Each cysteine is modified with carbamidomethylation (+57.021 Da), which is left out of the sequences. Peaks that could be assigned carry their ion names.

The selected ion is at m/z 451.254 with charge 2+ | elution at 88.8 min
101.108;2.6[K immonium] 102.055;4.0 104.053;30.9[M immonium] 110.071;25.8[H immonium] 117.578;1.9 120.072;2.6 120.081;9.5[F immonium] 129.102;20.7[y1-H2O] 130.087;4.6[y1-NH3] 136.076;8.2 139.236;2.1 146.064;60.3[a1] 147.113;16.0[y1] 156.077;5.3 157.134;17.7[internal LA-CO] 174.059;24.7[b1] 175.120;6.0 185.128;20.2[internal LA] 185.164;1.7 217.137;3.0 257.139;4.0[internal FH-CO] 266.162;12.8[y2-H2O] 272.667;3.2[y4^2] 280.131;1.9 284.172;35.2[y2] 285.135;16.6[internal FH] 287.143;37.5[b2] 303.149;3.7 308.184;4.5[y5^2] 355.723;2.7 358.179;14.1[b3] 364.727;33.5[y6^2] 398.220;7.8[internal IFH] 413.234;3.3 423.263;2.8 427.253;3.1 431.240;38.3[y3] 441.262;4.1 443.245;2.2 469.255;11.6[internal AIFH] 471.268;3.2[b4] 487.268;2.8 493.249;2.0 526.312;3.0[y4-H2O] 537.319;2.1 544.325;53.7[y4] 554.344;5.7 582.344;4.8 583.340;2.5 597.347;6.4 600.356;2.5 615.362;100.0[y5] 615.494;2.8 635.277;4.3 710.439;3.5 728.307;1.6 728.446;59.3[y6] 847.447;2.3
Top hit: [Acetyl]-MLAIFHK, 99%
Theoretical neutral mass: 900.4891 Da
Bonds covered: 6 of 6
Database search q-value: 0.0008
Residues the ladder does not order: none

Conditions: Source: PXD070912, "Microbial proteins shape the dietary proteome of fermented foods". Bead-beating lysis in 5% SDS, S-Trap digestion with trypsin, 1 µg peptides on 75 cm PepMap C18 nanoLC, 140 min gradient, Orbitrap Exploris 480 DDA top-15. Recorded for this sample: material: tempeh; extract: SDS lysate, S-Trap tryptic peptides. Enzyme used for proteolysis: trypsin. Instrument used: Orbitrap Exploris 480. Fragmentation used: HCD.